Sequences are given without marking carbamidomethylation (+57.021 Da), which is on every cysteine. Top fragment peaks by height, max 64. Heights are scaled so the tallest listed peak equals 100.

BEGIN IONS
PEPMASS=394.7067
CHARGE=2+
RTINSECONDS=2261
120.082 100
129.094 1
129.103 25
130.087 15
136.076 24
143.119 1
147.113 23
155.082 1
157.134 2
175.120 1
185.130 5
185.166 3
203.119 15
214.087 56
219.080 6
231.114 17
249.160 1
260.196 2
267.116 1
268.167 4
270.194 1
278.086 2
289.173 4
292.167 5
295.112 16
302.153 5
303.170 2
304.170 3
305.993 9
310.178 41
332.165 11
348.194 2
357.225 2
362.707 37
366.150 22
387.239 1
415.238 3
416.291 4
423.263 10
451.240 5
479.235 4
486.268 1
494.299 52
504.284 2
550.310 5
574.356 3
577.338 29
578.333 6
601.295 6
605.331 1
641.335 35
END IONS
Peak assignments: 147.113 = y1 +K, 310.178 = y2 +Y, 423.263 = y3 +L, 494.299 = y4 +A, 641.335 = y5 +M[Oxidation], 295.112 = b2 +FM[Oxidation], 366.150 = b3 +A, 479.235 = b4 +L, 129.103 = y1-H2O, 130.087 = y1-NH3, 292.167 = y2-H2O, 577.338 = y5-CH4SO, 231.114 = b2-CH4SO, 302.153 = b3-CH4SO, 415.238 = b4-CH4SO, 267.116 = a2, 451.240 = a4, 362.707 = prec-CH4SO^2, 157.134 = int(AL-CO), 185.130 = int(AL), 219.080 = int(M[Oxidation]A), 332.165 = int(M[Oxidation]AL), 348.194 = int(ALY), 120.082 = imm. F, 136.076 = imm. Y
Best match: FM[Oxidation]ALYK
P(correct): 99%
Modifications: oxidation on M2
Monoisotopic mass: 787.3938 Da
Precursor error: +6.3 ppm
Share of listed intensity explained: 78%
Bonds covered: 5 of 5
Protein match: Replication factor C subunit 3 (RFC3, P40938)
Protein positions: 339-344
Taxon: Homo sapiens
Measured neutral mass: 787.399 Da

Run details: The specimen is from Homo sapiens. Proteolysis: trypsin. Frag. method: HCD.